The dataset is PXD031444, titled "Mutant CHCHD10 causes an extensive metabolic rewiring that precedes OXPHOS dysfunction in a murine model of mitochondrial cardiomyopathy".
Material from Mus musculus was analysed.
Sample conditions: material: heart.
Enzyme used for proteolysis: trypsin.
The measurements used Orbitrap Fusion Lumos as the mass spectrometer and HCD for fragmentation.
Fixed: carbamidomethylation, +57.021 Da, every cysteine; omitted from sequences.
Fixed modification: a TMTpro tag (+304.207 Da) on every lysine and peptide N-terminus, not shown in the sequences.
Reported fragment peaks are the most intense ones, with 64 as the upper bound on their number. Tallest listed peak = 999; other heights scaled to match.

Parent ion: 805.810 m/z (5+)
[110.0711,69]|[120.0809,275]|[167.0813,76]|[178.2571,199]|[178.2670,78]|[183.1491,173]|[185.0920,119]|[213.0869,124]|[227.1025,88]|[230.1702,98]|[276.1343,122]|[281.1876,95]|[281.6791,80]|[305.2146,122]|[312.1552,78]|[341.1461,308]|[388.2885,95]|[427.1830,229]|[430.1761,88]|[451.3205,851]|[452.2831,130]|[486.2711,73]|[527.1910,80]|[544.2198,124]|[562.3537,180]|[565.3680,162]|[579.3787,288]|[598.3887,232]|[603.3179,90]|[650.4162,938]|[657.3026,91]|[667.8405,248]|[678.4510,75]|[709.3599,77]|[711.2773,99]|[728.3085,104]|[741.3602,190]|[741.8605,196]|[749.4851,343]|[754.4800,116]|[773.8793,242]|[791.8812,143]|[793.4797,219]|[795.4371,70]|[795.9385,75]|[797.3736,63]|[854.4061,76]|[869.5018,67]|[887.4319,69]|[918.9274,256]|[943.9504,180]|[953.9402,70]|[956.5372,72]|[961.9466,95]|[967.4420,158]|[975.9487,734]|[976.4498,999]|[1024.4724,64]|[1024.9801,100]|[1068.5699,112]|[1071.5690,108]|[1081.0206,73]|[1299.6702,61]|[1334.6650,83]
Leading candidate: FILDGW(+31.99)HEM(+15.99)EPENPLFQPSPSMNNLVAQK (prob. 0.85)
Chemical formula: C168[13C]14H276N40[15N]4O54S2 | Theoretical neutral mass: 4023.9996 Da | Share of listed intensity explained: 73% | Bonds covered: 18 of 28 | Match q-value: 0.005 | From protein: Hydroxyacyl-coenzyme A dehydrogenase, mitochondrial (Hadh, Q61425) | Protein positions: 272-300 | Organism: Mus musculus | Observed mass: 4024.014 Da | Order not fixed by the main ion series: G5-W6, E10-P11, F16-Q17, P18-L25
Labelled peaks: 451.3205 is y1, 579.3787 is y2, 650.4162 is y3, 749.4851 is y4, 795.4371 is y12++, 452.2831 is b1, 565.3680 is b2, 678.4510 is b3, 793.4797 is b4, 1068.5699 is b6, 603.3179 is b7++, 1334.6650 is b8, 667.8405 is b8++, 741.3602 is b9++, 854.4061 is b11++, 918.9274 is b12++, 975.9487 is b13++, 1024.4724 is b14++, 1081.0206 is b15++, 562.3537 is y2-NH3, 281.6791 is y2-NH3++, 967.4420 is b13-NH3++, 167.0813 is PS-H2O internal, 185.0920 is PS internal, 227.1025 is EP internal, 276.1343 is FQ internal, 341.1461 is PEN internal, 430.1761 is PSMN internal, 486.2711 is PLFQ internal, 544.2198 is PSMNN internal, 657.3026 is PSMNNL internal, 110.0711 is immonium H, 120.0809 is immonium F, 305.2146 is intact tag, 741.8605 is b9++ iso1, 795.9385 is y12++ iso1, 976.4498 is b13++ iso1, 1024.9801 is b14++ iso1